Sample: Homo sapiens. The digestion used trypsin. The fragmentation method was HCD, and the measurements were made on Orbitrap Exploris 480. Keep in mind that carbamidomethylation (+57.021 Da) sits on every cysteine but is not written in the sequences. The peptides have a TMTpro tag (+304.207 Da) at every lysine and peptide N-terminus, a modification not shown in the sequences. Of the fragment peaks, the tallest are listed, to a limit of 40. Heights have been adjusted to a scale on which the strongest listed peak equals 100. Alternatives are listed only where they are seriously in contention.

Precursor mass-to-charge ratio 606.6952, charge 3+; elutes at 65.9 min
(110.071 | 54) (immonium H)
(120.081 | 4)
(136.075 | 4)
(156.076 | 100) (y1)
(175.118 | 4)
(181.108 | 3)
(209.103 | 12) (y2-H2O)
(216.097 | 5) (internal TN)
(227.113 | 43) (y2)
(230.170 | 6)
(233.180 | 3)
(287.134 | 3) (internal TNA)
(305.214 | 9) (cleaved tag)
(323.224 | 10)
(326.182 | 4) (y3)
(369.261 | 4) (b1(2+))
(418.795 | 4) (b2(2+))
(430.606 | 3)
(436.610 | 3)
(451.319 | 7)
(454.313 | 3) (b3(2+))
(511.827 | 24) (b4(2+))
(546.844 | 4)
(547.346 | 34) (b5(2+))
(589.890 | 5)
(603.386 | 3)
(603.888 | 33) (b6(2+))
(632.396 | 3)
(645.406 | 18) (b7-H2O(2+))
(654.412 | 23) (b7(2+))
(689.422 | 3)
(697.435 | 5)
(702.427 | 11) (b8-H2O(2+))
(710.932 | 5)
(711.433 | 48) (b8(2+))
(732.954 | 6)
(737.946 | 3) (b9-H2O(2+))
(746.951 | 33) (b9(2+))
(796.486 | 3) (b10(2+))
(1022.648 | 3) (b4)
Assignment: KVADALTNAVAH (confidence 99%)
Molecular formula: C68[13C]14H138N18[15N]4O23
Bonds covered: 11 of 11
Protein match: Hemoglobin subunit alpha (HBA1, P69905)
Location: 62-73
Protein's organism: Homo sapiens
Cleavage: one end was not made by the enzyme